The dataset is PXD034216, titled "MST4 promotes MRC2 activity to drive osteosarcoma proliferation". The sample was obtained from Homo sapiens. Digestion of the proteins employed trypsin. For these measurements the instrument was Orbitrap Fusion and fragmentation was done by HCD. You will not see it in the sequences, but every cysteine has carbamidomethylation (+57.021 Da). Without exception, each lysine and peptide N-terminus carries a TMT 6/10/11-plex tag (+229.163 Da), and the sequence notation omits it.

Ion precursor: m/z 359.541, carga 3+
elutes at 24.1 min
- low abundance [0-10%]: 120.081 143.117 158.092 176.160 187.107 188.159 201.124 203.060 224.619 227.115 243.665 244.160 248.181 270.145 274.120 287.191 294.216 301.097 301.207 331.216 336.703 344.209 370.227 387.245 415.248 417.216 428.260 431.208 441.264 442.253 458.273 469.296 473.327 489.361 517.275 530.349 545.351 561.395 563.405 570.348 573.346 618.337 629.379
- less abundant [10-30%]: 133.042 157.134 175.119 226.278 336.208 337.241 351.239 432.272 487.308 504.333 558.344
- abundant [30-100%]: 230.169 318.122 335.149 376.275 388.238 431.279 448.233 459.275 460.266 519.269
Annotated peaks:
y1 +R	175.119
y2 +C	335.149
y3 +I	448.233
y3 2+	224.619
y4 +A	519.269
y5 +V	618.337
b1 +G	287.191
b2 +T	388.238
b3 +A	459.275
b4 +V	558.344
b5 +A	629.379
y1-NH3	158.092
y2-NH3	318.122
y3-NH3	431.208
b2-H2O	370.227
b3-H2O	441.264
a3	431.279
a4	530.349
internal-IC	274.120
Imm-C(cam)	133.042
tag ion	230.169
Interpretation: GTAVAICR
Match confidence: confident, 99%
Other possibilities: none
Explained intensity: 59%
Backbone bonds with an ion: 7 of 7
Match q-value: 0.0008
Neutral mass: 1075.601 Da
Order taken from the database: none